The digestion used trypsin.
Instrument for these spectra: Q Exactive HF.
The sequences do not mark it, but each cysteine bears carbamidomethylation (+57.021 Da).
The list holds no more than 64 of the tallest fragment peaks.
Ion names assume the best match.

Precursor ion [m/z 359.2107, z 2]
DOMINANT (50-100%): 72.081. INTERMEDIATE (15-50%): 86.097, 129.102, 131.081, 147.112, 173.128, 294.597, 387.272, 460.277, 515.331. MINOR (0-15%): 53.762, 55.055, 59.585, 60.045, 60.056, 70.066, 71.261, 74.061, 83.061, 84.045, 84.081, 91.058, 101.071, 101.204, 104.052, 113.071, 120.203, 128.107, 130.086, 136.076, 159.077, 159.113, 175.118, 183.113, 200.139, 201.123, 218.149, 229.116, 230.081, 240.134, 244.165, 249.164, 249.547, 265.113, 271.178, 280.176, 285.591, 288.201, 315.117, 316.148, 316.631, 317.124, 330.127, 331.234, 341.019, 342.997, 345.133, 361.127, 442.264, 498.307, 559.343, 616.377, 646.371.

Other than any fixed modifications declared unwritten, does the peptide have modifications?
No.

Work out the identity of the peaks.
147.112	y1
218.149	y2
331.234	y3
460.277	y4
559.343	y5
280.176	y5^2
646.371	y6
159.077	b2
129.102	y1-H2O
130.086	y1-NH3
200.139	y2-H2O
201.123	y2-NH3
442.264	y4-H2O
240.134	b3-H2O
131.081	a2
229.116	VE internal
316.148	SVE internal
60.045	S immonium
72.081	V immonium
84.045	E-H2O immonium
84.081	K-NH3 immonium
86.097	L/I immonium

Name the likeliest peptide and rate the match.
ASVELAK, very strong

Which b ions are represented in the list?
b2.

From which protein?
ATP-dependent protease subunit HslV (hslV, A0ABM5LWG7), residues 81 to 87.